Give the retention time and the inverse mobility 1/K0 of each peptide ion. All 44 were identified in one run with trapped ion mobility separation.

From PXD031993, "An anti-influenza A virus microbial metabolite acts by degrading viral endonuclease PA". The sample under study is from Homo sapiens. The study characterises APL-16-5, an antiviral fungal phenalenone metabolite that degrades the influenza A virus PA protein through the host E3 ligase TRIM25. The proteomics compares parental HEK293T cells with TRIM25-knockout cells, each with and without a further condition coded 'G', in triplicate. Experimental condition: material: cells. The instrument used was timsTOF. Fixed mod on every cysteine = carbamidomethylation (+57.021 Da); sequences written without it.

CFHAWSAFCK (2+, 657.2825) RT 36.6 min; 1/K0 = 0.958
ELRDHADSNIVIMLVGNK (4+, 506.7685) RT 56.0 min; 1/K0 = 0.821
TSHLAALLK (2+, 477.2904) RT 25.9 min; 1/K0 = 0.847
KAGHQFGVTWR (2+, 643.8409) RT 19.0 min; 1/K0 = 0.946
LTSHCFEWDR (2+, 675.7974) RT 28.0 min; 1/K0 = 0.977
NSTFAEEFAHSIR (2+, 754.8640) RT 45.0 min; 1/K0 = 1.079
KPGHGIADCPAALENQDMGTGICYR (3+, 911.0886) RT 37.6 min; 1/K0 = 0.977
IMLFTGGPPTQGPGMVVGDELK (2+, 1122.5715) RT 75.5 min; 1/K0 = 1.276
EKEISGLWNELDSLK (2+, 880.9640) RT 65.9 min; 1/K0 = 1.124
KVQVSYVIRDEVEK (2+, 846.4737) RT 26.8 min; 1/K0 = 1.121
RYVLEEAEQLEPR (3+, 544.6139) RT 40.6 min; 1/K0 = 0.832
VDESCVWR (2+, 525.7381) RT 24.5 min; 1/K0 = 0.835
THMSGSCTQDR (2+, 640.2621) RT 6.2 min; 1/K0 = 0.928
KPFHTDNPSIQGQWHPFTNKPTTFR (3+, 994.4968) RT 35.5 min; 1/K0 = 1.139
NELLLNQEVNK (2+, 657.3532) RT 33.1 min; 1/K0 = 0.965
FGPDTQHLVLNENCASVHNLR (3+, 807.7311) RT 39.5 min; 1/K0 = 1.020
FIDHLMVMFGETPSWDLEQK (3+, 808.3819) RT 80.7 min; 1/K0 = 0.938
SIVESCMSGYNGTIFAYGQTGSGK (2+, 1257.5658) RT 59.8 min; 1/K0 = 1.304
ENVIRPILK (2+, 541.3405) RT 27.9 min; 1/K0 = 0.882
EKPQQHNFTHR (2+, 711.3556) RT 6.4 min; 1/K0 = 0.983
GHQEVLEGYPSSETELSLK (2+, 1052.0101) RT 42.4 min; 1/K0 = 1.203
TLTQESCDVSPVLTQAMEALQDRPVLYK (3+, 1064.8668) RT 81.3 min; 1/K0 = 1.077
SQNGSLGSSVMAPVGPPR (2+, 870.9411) RT 42.9 min; 1/K0 = 1.082
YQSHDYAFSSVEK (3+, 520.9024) RT 21.5 min; 1/K0 = 0.810
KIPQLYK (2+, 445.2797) RT 19.1 min; 1/K0 = 0.802
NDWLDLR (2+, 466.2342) RT 50.6 min; 1/K0 = 0.832
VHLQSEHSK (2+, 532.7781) RT 5.2 min; 1/K0 = 0.878
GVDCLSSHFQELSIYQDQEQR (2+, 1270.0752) RT 53.6 min; 1/K0 = 1.302
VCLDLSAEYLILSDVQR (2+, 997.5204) RT 82.5 min; 1/K0 = 1.182
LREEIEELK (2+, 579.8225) RT 21.4 min; 1/K0 = 0.937
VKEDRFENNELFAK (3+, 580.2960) RT 25.4 min; 1/K0 = 0.870
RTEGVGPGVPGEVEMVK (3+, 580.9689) RT 34.3 min; 1/K0 = 0.759
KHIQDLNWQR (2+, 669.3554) RT 15.2 min; 1/K0 = 0.960
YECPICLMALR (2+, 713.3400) RT 64.5 min; 1/K0 = 1.010
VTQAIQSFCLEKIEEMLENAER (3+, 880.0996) RT 83.5 min; 1/K0 = 1.017
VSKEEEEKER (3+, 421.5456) RT 1.7 min; 1/K0 = 0.762
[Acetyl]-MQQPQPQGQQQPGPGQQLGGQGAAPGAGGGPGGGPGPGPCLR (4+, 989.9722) RT 47.3 min; 1/K0 = 1.164
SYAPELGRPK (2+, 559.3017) RT 15.4 min; 1/K0 = 0.921
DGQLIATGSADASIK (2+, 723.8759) RT 9.7 min; 1/K0 = 0.989
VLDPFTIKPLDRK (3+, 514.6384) RT 47.6 min; 1/K0 = 0.793
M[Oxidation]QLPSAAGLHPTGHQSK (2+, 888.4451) RT 15.4 min; 1/K0 = 1.122
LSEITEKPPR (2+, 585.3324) RT 12.8 min; 1/K0 = 0.936
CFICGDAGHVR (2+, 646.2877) RT 19.0 min; 1/K0 = 0.972
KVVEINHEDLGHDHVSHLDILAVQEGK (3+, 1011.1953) RT 36.7 min; 1/K0 = 1.068